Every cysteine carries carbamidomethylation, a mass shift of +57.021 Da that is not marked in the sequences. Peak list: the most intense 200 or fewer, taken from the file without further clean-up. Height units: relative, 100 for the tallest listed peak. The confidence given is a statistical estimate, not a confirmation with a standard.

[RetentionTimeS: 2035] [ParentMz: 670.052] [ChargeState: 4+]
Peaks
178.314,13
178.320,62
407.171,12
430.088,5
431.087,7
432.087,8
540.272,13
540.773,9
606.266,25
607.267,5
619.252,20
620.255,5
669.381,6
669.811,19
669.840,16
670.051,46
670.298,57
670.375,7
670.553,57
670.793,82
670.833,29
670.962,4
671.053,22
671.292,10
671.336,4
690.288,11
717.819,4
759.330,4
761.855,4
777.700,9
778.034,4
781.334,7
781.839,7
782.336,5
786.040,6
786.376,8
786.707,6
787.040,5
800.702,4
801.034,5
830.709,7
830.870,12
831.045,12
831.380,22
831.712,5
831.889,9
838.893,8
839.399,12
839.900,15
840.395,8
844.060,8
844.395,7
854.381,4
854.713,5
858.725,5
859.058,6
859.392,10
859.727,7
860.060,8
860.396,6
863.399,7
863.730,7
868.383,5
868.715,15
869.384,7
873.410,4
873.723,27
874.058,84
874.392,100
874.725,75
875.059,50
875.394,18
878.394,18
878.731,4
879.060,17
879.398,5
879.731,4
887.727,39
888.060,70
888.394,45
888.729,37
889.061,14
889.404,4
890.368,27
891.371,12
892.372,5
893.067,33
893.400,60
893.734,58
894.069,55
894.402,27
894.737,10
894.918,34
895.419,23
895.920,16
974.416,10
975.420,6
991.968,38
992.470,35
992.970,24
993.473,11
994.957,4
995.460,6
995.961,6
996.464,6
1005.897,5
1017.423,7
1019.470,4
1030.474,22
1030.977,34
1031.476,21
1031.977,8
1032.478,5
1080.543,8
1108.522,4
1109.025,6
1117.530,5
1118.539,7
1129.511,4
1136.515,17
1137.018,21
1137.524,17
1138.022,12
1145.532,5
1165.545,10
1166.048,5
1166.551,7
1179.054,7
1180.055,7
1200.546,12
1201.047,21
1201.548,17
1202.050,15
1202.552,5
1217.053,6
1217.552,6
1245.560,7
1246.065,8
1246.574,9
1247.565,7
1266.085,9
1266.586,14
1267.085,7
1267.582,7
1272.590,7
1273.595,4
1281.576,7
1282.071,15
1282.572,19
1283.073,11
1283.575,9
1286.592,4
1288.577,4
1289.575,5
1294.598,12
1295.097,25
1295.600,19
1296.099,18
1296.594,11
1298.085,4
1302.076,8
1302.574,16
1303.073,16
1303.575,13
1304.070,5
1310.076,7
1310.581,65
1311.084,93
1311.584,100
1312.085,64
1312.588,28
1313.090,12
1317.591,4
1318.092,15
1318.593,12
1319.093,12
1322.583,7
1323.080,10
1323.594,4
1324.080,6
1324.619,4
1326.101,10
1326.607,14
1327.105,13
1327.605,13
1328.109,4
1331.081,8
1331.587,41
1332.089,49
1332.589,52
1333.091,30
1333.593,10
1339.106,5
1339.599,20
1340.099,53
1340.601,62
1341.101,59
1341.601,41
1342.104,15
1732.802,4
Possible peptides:
1. TCQAAGCPPGRVCEVKAEARNCW (99%)
Monoisotopic mass: 2676.1778 Da
Matched intensity: 28%
Bond coverage: 14 of 22
Protein match: IgGFc-binding protein (FCGBP, Q9Y6R7)
Identified fragments: 407.171 is c_3 | 606.266 is c_6 | 607.267 is c_6 isotope | 619.252 is z_4 | 620.255 is z_4+H | 670.051 is parent^4+ | 670.298 is parent^4+ isotope | 670.553 is parent^4+ 2nd isotope | 690.288 is z_5 | 781.334 is c_14^2+ | 781.839 is c_14^2+ isotope | 782.336 is c_14^2+ 2nd isotope | 800.702 is z_21^3+ | 801.034 is z_21^3+ isotope | 830.709 is c_22^3+ | 830.870 is c_15^2+ | 831.045 is c_22^3+ isotope | 831.380 is c_22^3+ 2nd isotope | 831.712 is c_22^3+ 3rd isotope | 839.399 is y_13^2+ | 839.900 is y_13^2+ isotope | 840.395 is y_13^2+ 2nd isotope | 891.371 is z_7+H | 892.372 is z_7+H isotope | 893.067 is parent^3+ | 893.400 is parent^3+ isotope | 893.734 is parent^3+ 2nd isotope | 894.069 is parent^3+ 3rd isotope | 894.918 is c_16^2+ | 895.419 is c_16^2+ isotope | 895.920 is c_16^2+ 2nd isotope | 994.957 is c_18^2+ | 995.460 is c_18^2+ isotope | 995.961 is c_18^2+ 2nd isotope | 996.464 is c_18^2+ 3rd isotope | 1017.423 is c_10 | 1019.470 is z_8+H | 1030.474 is c_19^2+ | 1030.977 is c_19^2+ isotope | 1031.476 is c_19^2+ 2nd isotope | 1031.977 is c_19^2+ 3rd isotope | 1108.522 is c_20^2+ | 1109.025 is c_20^2+ isotope | 1117.530 is z_9 | 1118.539 is z_9+H | 1136.515 is z_20^2+ | 1137.018 is z_20^2+ isotope | 1137.524 is z_20^2+ 2nd isotope | 1138.022 is z_20^2+ 3rd isotope | 1165.545 is c_21^2+ | 1166.048 is c_21^2+ isotope | 1166.551 is c_21^2+ 2nd isotope | 1200.546 is z_21^2+ | 1201.047 is z_21^2+ isotope | 1201.548 is z_21^2+ 2nd isotope | 1202.050 is z_21^2+ 3rd isotope | 1245.560 is c_22^2+ | 1246.065 is c_22^2+ isotope | 1246.574 is c_22^2+ 2nd isotope | 1272.590 is c_12 | 1273.595 is c_12 isotope | 1288.577 is y_22^2+

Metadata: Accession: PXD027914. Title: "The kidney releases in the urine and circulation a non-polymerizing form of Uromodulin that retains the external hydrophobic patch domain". Material from Homo sapiens was analysed. Protein digestion was performed with chymotrypsin. Dissociation method: EThcD.